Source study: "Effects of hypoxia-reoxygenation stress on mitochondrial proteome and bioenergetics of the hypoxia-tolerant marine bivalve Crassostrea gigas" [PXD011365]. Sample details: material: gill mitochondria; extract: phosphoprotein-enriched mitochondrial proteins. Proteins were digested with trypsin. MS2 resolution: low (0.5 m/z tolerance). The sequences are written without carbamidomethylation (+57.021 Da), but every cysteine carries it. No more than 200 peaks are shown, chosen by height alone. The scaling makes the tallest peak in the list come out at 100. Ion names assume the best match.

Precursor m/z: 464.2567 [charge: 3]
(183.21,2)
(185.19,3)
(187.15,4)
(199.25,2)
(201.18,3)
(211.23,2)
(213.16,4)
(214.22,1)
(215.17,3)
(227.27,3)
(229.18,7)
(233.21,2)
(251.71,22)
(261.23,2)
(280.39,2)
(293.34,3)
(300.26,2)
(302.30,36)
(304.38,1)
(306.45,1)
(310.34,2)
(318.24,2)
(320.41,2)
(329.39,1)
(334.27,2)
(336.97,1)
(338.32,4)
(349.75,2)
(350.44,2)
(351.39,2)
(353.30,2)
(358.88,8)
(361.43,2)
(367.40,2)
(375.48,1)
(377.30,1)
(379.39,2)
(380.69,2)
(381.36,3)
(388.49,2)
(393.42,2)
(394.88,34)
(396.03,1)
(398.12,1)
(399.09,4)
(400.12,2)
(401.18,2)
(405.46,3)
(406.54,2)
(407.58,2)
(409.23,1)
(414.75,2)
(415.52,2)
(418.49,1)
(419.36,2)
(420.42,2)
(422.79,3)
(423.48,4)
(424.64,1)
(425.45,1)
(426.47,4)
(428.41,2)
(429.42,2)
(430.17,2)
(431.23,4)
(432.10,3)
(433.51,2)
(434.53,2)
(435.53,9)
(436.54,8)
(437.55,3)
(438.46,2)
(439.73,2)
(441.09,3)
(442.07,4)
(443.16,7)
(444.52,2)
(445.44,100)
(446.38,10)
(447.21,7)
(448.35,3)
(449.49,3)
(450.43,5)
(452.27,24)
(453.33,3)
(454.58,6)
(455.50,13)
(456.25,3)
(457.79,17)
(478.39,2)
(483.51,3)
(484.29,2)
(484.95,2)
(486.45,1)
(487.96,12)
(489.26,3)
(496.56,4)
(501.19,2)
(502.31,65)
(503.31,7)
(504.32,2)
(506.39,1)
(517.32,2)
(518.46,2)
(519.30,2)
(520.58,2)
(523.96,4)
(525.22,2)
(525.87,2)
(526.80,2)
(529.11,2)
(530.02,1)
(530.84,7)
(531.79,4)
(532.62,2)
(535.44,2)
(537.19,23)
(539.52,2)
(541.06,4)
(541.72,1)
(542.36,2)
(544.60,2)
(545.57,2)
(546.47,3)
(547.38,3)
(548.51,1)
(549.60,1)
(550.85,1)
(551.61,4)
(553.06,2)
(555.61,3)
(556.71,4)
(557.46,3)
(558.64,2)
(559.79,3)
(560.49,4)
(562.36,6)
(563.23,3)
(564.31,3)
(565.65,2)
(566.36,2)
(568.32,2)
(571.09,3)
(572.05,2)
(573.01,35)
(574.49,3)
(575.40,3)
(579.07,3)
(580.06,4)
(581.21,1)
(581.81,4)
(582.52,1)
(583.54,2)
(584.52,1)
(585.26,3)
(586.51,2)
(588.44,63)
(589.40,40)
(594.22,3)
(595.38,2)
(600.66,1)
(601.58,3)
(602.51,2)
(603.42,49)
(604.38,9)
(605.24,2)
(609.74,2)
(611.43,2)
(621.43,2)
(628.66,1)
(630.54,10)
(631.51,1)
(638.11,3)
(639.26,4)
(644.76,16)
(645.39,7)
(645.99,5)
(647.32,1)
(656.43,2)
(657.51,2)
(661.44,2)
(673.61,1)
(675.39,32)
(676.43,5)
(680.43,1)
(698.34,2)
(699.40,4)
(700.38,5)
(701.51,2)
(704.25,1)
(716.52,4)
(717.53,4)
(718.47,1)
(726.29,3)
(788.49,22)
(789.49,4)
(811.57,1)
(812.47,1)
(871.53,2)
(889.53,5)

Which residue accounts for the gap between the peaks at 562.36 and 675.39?
Gap 113.03: leucine or isoleucine (L/I), residue mass 113.08.

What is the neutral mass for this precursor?
M = (m/z − 1.00728) × 3 = 1389.748 Da.

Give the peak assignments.
502.31 is y4, 251.71 is y4++, 603.42 is y5, 302.30 is y5++, 716.52 is y6, 358.88 is y6++, 229.18 is b2, 300.26 is b3, 562.36 is b5, 675.39 is b6, 788.49 is b7, 394.88 is b7++, 889.53 is b8, 445.44 is b8++, 487.96 is y8-H2O++, 573.01 is y10-H2O++, 630.54 is y11-H2O++, 201.18 is a2, 503.31 is y4 isotope, 563.23 is b5 isotope, 604.38 is y5 isotope, 676.43 is b6 isotope, 789.49 is b7 isotope

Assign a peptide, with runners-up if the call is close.
LDAVYLITPTER
Estimated confidence: 0.99

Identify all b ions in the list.
b2, b3, b5, b6, b7 and b8.

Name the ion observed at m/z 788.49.
The signal at m/z 788.49 is annotated b7: the first 7 residues (LDAVYLI), charge 1+.

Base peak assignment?
The identity of the m/z 445.44 peak is b8++: the first 8 residues (LDAVYLIT), charge 2+.